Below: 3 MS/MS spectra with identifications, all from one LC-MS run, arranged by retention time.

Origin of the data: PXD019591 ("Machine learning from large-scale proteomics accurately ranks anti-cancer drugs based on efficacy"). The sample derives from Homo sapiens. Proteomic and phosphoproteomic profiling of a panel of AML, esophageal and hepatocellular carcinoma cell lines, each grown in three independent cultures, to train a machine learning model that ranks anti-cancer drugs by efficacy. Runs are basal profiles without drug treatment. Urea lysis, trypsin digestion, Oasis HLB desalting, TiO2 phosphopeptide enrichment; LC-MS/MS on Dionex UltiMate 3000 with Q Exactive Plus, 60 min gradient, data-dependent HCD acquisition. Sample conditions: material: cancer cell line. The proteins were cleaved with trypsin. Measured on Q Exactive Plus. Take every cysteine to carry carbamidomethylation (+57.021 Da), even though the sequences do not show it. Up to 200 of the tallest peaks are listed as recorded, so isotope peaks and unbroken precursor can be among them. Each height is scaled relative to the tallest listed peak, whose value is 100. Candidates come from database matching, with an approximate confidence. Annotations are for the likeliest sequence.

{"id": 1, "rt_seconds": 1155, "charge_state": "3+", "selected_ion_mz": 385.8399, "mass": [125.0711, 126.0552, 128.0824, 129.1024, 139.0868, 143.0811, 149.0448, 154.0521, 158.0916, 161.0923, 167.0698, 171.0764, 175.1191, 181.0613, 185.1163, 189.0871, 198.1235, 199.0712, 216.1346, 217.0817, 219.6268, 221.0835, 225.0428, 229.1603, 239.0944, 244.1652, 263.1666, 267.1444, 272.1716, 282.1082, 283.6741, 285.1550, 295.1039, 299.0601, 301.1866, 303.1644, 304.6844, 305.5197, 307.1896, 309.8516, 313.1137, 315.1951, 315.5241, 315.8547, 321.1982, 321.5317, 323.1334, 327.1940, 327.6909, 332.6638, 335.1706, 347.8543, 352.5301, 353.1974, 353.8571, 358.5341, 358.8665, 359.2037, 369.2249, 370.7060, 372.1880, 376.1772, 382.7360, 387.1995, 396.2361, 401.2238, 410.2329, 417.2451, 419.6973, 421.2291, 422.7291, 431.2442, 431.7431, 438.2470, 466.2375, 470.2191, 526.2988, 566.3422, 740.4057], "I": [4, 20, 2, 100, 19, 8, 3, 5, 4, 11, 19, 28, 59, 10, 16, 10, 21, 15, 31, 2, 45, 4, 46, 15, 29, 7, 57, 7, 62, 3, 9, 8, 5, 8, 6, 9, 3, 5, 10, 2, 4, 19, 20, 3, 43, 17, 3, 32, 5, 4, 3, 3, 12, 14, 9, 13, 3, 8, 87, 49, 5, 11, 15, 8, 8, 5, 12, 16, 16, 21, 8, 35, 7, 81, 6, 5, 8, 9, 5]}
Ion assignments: 158.0916: y(1)-NH3 | 175.1191: y(1) | 185.1163: y(3)++ | 189.0871: a(2) | 198.1235: int(SK-H2O) | 199.0712: b(2)-H2O | 216.1346: int(SK) | 217.0817: b(2) | 219.6268: y(4)-H3PO4++ | 272.1716: y(2) | 283.6741: y(5)-H3PO4++ | 285.1550: int(SSK-H2O) | 303.1644: int(SSK) | 327.1940: y(6)-H3PO4++ | 332.6638: y(5)++ | 369.2249: y(3) | 370.7060: y(7)-H3PO4++ | 376.1772: y(6)++ | 419.6973: y(7)++ | 421.2291: y(8)-H3PO4++ | 438.2470: y(4)-H3PO4 | 470.2191: y(8)++ | 566.3422: y(5)-H3PO4 | 740.4057: y(7)-H3PO4
Peptide call: ESTSSKS[Phospho]PPR, probability 0.99
Bond coverage: 7 of 9; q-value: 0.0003

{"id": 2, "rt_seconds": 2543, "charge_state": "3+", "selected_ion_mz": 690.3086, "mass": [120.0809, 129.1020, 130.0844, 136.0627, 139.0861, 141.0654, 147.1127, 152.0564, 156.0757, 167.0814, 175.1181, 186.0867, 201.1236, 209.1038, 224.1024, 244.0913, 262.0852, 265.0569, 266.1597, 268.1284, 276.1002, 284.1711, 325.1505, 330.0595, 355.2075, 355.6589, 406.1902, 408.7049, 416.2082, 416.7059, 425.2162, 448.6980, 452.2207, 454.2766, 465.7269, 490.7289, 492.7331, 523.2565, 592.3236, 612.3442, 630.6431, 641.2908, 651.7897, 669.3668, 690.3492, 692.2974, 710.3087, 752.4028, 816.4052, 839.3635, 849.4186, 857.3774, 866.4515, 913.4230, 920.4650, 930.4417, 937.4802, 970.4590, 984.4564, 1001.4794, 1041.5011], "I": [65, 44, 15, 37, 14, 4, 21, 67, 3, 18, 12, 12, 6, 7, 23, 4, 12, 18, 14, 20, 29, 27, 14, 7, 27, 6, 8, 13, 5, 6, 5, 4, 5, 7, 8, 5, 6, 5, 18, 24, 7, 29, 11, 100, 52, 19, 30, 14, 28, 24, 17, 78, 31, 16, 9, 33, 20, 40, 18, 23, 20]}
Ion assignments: 120.0809: imm(F) | 129.1020: y(1)-H2O | 130.0844: y(1)-NH3 | 147.1127: y(1) | 167.0814: b(2)-H3PO4 | 186.0867: int(AN) | 201.1236: int(TV) | 209.1038: int(AH) | 262.0852: int(NM[Oxidation]) | 265.0569: b(2) | 266.1597: y(2)-H2O | 268.1284: b(3)-H3PO4 | 284.1711: y(2) | 325.1505: b(4)-H3PO4 | 355.2075: y(3) | 408.7049: y(8)++ | 454.2766: y(4) | 465.7269: y(9)++ | 492.7331: y(10)-NH3++ | 612.3442: y(6) | 669.3668: y(7) | 710.3087: b(8)-H3PO4 | 752.4028: y(8)-CH4SO | 816.4052: y(8) | 857.3774: b(9)-H3PO4 | 866.4515: y(9)-CH4SO | 913.4230: y(9)-NH3 | 930.4417: y(9) | 937.4802: y(10)-CH4SO | 970.4590: b(10)-H3PO4 | 984.4564: y(10)-NH3 | 1001.4794: y(10) | 1041.5011: b(11)-H3PO4
Peptide call: S[Phospho]PTGPSNSFLANM[Oxidation]GGTVAHK, probability 0.95
Bond coverage: 10 of 19

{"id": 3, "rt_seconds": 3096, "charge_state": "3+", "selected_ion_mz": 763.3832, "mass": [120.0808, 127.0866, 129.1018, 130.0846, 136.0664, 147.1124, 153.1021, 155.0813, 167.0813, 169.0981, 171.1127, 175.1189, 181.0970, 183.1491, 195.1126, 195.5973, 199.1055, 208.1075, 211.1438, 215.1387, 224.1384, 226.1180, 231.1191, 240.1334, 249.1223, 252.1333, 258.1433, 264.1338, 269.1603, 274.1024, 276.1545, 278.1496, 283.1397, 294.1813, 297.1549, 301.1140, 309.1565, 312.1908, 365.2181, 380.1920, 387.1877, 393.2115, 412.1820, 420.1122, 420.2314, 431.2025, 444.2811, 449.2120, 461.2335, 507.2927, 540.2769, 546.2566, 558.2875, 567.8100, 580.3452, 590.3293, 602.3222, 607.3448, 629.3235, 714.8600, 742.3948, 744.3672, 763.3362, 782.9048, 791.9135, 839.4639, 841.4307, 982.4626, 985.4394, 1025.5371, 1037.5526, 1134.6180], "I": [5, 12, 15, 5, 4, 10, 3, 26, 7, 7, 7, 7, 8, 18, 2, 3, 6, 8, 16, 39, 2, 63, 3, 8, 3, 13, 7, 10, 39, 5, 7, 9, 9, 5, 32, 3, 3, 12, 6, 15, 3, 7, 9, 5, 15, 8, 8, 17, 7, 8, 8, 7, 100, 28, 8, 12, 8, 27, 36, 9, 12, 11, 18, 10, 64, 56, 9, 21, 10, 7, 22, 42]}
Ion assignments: 127.0866: a(2) | 129.1018: y(1)-H2O | 130.0846: y(1)-NH3 | 147.1124: y(1) | 155.0813: b(2) | 169.0981: int(PA) | 171.1127: int(TP-CO) | 181.0970: int(TP-H2O) | 183.1491: int(PL-CO) | 195.1126: int(PP) | 199.1055: int(TP) | 208.1075: b(3)-H2O | 211.1438: int(PL) | 215.1387: int(LT) | 226.1180: b(3) | 231.1191: y(4)++ | 240.1334: int(PAA) | 252.1333: int(PGP) | 258.1433: y(2)-H2O | 269.1603: a(4) | 276.1545: y(2) | 283.1397: int(GPQ) | 294.1813: int(PLT-H2O) | 297.1549: b(4) | 312.1908: int(PLT) | 380.1920: int(PGPQ) | 387.1877: y(3)-NH3 | 393.2115: int(PPTP) | 412.1820: int(PGQE) | 420.2314: y(8)++ | 461.2335: y(4) | 507.2927: b(6) | 540.2769: y(5)-H2O | 558.2875: y(5) | 567.8100: y(11)++ | 590.3293: b(7)-H2O | 602.3222: y(12)-H3PO4++ | 629.3235: y(6) | 791.9135: y(16)-H3PO4++ | 839.4639: y(8) | 1037.5526: y(10) | 1134.6180: y(11)
Peptide call: GPAAPLTPGPQS[Phospho]PPTPLAPGQEK, probability 0.99
Bond coverage: 12 of 22